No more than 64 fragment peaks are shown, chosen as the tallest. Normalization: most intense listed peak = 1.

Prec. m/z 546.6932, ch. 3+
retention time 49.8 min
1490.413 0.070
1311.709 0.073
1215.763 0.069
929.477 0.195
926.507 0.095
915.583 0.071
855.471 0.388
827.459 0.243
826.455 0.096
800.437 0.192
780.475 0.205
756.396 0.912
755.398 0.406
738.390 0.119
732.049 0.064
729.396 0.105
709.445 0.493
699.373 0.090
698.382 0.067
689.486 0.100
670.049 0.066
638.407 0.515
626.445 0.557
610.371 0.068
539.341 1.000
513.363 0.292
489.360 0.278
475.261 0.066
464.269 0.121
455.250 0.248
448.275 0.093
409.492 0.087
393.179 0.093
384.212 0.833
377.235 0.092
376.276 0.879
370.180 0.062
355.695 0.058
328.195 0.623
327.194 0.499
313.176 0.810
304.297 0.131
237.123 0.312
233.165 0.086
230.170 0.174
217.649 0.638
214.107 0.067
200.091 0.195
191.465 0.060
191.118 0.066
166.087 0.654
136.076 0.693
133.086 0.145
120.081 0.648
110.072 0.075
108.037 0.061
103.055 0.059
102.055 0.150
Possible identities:
* [+229.1629]-VLALPPESLIK[+229.1629] [highly likely]
Theoretical neutral mass: 1637.0533 Da; Mass error: +2.7 ppm; Intensity explained: 16%; Bond coverage: 6 of 10; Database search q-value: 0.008; Taxon: Rattus norvegicus; Stretches of unproven order: V1-A3, P6-E7, S8-L9
Assigned peaks:
102.055: imm. E
230.170: tag ion
376.276: y1
489.360: y2
513.363: b3
626.445: b4
689.486: y4
915.583: y6

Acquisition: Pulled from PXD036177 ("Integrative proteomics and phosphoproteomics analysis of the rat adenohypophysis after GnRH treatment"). The sample material stems from Rattus norvegicus. Sample conditions: material: adenohypophysis; multiplexed conditions: negative control and GnRH (gonadorelin) treated. Protease for the digest: trypsin. Run on Q Exactive HF, fragmented with HCD.